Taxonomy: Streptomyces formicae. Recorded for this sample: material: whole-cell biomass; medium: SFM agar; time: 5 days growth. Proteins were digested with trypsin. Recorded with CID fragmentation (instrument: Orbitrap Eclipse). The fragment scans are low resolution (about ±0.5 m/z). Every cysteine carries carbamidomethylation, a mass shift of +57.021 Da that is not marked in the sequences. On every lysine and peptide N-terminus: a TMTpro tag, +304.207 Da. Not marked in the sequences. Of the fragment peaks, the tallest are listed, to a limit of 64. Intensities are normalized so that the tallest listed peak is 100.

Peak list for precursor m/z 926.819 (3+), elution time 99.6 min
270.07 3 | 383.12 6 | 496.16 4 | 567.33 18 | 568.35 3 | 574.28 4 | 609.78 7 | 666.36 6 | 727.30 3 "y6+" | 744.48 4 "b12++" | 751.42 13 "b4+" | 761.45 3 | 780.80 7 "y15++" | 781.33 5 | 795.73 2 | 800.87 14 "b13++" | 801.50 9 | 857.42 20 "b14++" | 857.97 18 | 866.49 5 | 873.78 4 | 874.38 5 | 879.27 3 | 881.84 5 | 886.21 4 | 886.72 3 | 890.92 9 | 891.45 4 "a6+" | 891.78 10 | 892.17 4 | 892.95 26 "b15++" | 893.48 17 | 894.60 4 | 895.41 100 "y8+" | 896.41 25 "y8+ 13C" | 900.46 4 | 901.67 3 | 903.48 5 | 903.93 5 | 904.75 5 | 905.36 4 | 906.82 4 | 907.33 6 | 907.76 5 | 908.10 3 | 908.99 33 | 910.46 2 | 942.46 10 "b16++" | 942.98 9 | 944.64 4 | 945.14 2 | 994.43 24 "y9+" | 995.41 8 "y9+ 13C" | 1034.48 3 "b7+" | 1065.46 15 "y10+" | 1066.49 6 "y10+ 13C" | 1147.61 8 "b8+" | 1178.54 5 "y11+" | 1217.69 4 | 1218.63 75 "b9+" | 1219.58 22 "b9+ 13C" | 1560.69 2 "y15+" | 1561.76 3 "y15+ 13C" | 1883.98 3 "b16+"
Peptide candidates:
  DAFLPADLAPGDLIAVPATGAYCR 90%
PTMs: only the fixed ones | Formula: C119[13C]7H197N29[15N]2O37S | Theoretical neutral mass: 2777.4383 Da | Intensity explained: 61% | Protein: Diaminopimelate decarboxylase (lysA, A0A291QFJ8) | Taxon: Streptomyces formicae | Stretches of unproven order: D1-L4, P5-D7, P10-D12, P17-A18, T19-R24